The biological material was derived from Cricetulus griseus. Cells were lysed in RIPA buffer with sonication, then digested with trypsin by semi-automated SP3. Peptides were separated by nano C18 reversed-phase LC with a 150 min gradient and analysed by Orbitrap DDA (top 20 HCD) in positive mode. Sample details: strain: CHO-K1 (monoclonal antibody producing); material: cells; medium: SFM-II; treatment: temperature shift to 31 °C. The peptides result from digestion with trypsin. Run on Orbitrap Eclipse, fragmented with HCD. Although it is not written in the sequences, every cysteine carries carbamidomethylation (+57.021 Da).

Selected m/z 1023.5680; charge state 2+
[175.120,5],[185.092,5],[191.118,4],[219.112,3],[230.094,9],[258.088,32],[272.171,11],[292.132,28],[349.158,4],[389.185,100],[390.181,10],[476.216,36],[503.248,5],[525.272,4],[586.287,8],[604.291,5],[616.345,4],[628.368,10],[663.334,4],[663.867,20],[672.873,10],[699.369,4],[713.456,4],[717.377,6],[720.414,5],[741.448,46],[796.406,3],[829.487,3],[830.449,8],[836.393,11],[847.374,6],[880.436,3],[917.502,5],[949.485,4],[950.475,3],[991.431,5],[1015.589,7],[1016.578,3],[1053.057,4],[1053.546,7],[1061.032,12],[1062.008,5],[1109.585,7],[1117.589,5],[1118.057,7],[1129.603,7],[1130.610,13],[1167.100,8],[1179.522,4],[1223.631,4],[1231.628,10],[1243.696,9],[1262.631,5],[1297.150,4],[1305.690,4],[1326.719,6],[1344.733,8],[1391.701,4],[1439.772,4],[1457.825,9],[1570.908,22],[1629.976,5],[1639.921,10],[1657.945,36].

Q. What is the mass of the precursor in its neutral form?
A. Subtract 1.00728 from the m/z and multiply the result by 2: 2045.121 Da.

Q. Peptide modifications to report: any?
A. No, there is none to report.

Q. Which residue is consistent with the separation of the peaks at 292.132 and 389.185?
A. The residue mass of proline (P) is 97.053, which matches the gap of 97.053.

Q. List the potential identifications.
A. {"KGELSIIPYEITLLSPCL": "90%"}

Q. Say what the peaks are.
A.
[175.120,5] ?,[185.092,5] internal-SP,[191.118,4] ?,[219.112,3] ?,[230.094,9] internal-PC-CO,[258.088,32] internal-PC,[272.171,11] ?,[292.132,28] y2,[349.158,4] ?,[389.185,100] y3,[390.181,10] ?,[476.216,36] y4,[503.248,5] internal-IPYE,[525.272,4] ?,[586.287,8] ?,[604.291,5] ?,[616.345,4] ?,[628.368,10] b6,[663.334,4] ?,[663.867,20] b12-H2O++,[672.873,10] b12++,[699.369,4] ?,[713.456,4] a7,[717.377,6] internal-PYEITL,[720.414,5] b13-H2O++,[741.448,46] b7,[796.406,3] ?,[829.487,3] ?,[830.449,8] ?,[836.393,11] ?,[847.374,6] ?,[880.436,3] ?,[917.502,5] ?,[949.485,4] ?,[950.475,3] ?,[991.431,5] ?,[1015.589,7] ?,[1016.578,3] ?,[1053.057,4] ?,[1053.546,7] ?,[1061.032,12] ?,[1062.008,5] ?,[1109.585,7] ?,[1117.589,5] ?,[1118.057,7] ?,[1129.603,7] ?,[1130.610,13] b10,[1167.100,8] ?,[1179.522,4] ?,[1223.631,4] ?,[1231.628,10] ?,[1243.696,9] b11,[1262.631,5] ?,[1297.150,4] ?,[1305.690,4] y11,[1326.719,6] b12-H2O,[1344.733,8] b12,[1391.701,4] ?,[1439.772,4] ?,[1457.825,9] b13,[1570.908,22] b14,[1629.976,5] ?,[1639.921,10] b15-H2O,[1657.945,36] b15.

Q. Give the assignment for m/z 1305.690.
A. The ion at m/z 1305.690 is y11, corresponding to the last 11 residues (PYEITLLSPCL), charge 1+.